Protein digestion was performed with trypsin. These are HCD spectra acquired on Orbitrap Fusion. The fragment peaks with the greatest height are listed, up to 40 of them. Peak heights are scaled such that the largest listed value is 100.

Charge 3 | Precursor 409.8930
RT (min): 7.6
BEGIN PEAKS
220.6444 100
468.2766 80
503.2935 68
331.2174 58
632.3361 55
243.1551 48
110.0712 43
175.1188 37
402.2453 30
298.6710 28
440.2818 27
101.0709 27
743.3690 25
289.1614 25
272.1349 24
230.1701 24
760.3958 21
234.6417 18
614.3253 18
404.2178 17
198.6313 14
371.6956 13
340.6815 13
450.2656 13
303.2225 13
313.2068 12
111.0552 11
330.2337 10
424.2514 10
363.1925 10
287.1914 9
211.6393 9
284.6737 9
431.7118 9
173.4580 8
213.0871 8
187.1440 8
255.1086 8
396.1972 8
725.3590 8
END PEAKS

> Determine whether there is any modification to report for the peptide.
Reportable modification: yes; a TMT 6/10/11-plex tag on the N-terminus.

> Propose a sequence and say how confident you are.
[TMT6plex]-THQETLNR
Probability: 99%

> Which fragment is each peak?
* 101.0709 = imm. Q
* 110.0712 = imm. H
* 175.1188 = y1
* 230.1701 = whole tag
* 234.6417 = b2++
* 272.1349 = y2-NH3
* 289.1614 = y2
* 298.6710 = b3++
* 303.2225 = a1
* 331.2174 = b1
* 363.1925 = b4++
* 371.6956 = y6-H2O++
* 402.2453 = y3
* 404.2178 = prec-NH3+++
* 440.2818 = a2
* 450.2656 = b2-H2O
* 468.2766 = b2
* 503.2935 = y4
* 614.3253 = y5-H2O
* 632.3361 = y5
* 743.3690 = y6-NH3
* 760.3958 = y6

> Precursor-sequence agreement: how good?
The error is +0.1 ppm relative to the theoretical m/z of 409.8930.

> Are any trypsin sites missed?
No missed cleavages.

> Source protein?
Uncharacterized protein C3orf20 (C3orf20, Q8ND61), residues 129 to 136.

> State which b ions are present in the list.
b1, b2, b3 and b4.